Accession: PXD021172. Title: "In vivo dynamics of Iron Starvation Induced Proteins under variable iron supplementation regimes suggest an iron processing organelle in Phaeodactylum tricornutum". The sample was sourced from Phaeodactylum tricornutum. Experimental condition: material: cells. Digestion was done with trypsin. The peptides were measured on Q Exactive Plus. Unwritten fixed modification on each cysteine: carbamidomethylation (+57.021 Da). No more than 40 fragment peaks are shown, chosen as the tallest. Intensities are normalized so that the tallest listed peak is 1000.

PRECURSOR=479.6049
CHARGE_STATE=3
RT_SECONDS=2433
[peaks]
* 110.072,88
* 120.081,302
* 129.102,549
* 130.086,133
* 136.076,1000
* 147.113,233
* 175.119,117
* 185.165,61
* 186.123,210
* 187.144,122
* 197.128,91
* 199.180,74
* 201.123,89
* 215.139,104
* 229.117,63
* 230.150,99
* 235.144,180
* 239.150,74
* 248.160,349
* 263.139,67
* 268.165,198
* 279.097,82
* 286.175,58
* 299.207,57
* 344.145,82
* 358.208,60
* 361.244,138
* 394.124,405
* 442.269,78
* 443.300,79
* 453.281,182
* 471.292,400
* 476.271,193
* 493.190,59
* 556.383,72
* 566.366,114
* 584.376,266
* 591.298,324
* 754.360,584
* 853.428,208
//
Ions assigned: y(1) +K at 147.113; y(2) +T at 248.160; y(3) +L at 361.244; y(4) +D at 476.271; y(5) +D at 591.298; y(6) +Y at 754.360; y(7) +V at 853.428; b(2) +GK at 186.123; b(4) +AT at 358.208; b(5) +L at 471.292; b(6) +I at 584.376; y(1)-H2O at 129.102; y(1)-NH3 at 130.086; y(2)-H2O at 230.150; b(3)-H2O at 239.150; b(3)-H2O^2+ at 120.081; b(5)-H2O at 453.281; b(6)-H2O at 566.366; a(5) at 443.300; a(6) at 556.383; int. TL-CO at 187.144; int. TL-H2O at 197.128; int. DL-CO at 201.123; int. TL at 215.139; int. DL at 229.117; int. VY-CO at 235.144; int. VY at 263.139; int. ATL-H2O at 268.165; int. YD at 279.097; int. ATL at 286.175; int. DDL at 344.145; int. YDD at 394.124; int. VYDD at 493.190; imm. Y at 136.076
Sequence: GKATLIVYDDLTK
Match probability: 0.99
PTMs: none; Chemical formula: C65H109N15O21; Theoretical neutral mass: 1435.7922 Da; Precursor mass error: +0.4 ppm; Matched intensity: 94%; Bonds covered: 10 of 12; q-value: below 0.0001; Protein: ATP synthase subunit alpha, chloroplastic (atpA, A0T0F1); Precursor neutral mass: 1435.793 Da; Residues whose order the peaks leave open: G1-K2, A3-T4